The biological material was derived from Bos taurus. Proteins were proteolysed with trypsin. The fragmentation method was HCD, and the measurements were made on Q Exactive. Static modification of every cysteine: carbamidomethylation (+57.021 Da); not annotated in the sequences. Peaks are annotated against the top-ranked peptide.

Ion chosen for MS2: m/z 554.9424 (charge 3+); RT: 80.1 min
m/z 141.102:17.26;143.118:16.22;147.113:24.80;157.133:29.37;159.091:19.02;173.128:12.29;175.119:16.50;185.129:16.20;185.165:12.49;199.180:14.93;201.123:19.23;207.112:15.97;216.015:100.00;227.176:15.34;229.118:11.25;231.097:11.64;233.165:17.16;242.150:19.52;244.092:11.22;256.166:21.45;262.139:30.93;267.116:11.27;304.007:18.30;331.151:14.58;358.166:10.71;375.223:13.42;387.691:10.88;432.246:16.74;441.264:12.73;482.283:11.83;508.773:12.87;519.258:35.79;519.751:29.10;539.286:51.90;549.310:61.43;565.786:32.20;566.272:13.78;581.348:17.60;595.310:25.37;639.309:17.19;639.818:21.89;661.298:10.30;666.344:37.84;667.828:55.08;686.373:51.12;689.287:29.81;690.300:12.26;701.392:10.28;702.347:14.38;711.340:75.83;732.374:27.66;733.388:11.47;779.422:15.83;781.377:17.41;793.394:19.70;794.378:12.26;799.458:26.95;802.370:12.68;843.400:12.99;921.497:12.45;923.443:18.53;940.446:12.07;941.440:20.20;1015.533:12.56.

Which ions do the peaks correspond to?
y1 175.119, y5 549.310, y6 686.373, y7 799.458, y9 1015.533, y10++ 565.786, y12++ 667.828, y13++ 711.340, b3 242.150

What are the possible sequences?
AGLSGFDSELHGFAVR (90%)

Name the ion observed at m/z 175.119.
The ion y1 gives the peak at m/z 175.119; it corresponds to the last residue (R), charge 1+.

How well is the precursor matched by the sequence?
Theoretical m/z 554.9460; mass error -6.5 ppm.

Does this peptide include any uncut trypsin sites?
There are none.

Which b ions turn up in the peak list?
b3.